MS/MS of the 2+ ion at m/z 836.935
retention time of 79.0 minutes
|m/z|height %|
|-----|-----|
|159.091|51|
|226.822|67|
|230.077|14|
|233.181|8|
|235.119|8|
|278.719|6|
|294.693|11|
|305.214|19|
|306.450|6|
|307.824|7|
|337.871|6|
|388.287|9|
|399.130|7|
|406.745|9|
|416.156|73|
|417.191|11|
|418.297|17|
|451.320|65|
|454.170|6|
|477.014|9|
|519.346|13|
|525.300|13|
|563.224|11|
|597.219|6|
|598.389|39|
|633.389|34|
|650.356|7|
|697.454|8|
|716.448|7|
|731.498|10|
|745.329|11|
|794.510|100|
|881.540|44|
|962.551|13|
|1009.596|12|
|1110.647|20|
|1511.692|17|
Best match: NDWFTQSPVFK[TMTpro] (0.99)
Chemical formula: C73[13C]7H114N16[15N]2O21
Matched intensity: 60%
Bond coverage: 9 of 10
From protein: Uncharacterized protein (Bd1319, Q6MND9)
Protein's organism: Bdellovibrio bacteriovorus
Precursor neutral mass: 1671.855 Da
Order not shown by the fragments: N1-D2
Interpreted peaks: imm(W) (159.091) | b2 (230.077) | whole tag (305.214) | b3-NH3 (399.130) | b3 (416.156) | y1 (451.320) | b4 (563.224) | y2 (598.389) | y3 (697.454) | y4 (794.510) | y5 (881.540) | y6 (1009.596) | y7 (1110.647)

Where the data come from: Protease for the digest: trypsin. What were the spectra measured on? Orbitrap Fusion Lumos.